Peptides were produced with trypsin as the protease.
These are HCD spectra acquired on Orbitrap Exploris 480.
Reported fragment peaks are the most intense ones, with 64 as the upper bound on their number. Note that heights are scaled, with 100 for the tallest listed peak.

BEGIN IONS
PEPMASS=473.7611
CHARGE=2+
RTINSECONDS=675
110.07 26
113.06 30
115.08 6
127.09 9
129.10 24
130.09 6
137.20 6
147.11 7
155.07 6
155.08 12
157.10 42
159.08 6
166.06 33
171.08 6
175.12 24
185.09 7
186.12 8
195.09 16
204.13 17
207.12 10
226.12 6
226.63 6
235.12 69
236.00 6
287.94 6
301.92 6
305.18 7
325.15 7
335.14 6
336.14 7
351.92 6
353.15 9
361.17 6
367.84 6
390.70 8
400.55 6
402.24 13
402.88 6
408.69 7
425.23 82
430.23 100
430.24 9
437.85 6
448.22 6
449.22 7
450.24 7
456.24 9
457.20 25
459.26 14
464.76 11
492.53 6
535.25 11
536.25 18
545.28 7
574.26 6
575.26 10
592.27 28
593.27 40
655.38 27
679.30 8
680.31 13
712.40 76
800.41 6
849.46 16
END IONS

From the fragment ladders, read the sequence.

Charge 2+ and m/z 473.7611 put the neutral mass of the precursor at 945.508 Da.

y-ion series, C-terminus onward, starting at 19.018 (water plus a proton):
y1 147.11: +128.09 = K
y2 204.13: +57.02 = G
y3 305.18: +101.05 = T
y4 402.24: +97.06 = P
y5 459.26: +57.02 = G
y7 655.38: +196.12 = a gap that fits P + V (order open)
y8 712.40: +57.02 = G
y9 849.46: +137.06 = H
Delta (MH+ - last y): 97.05 = P

b ions, from the N-terminus, starting at a proton (1.007):
b2 235.12: +234.11 = a gap that fits A + Y, or F + S, or H + P (order open)
b 545.28: +310.16 = a gap of unknown composition
b 800.41: +255.13 = a gap of unknown composition
Step from the last b ion to MH+ less water: 128.09 = K

Putting the steps together: PHG{196.12}GPTGK. This is not a full sequence.

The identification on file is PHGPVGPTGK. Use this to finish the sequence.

The gap of 196.12 is PV, calculated 196.121.
Whole peptide: calculated 945.503 Da, measured 945.508.

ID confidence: 99%
Explained peaks: 110.07: imm H, 129.10: y1-H2O, 130.09: y1-NH3, 147.11: y1, 186.12: y2-H2O, 204.13: y2, 207.12: a2, 235.12: b2, 305.18: y3, 402.24: y4, 425.23: y9++, 459.26: y5, 464.76: precursor-H2O++, 545.28: b6, 655.38: y7, 712.40: y8, 800.41: b9, 849.46: y9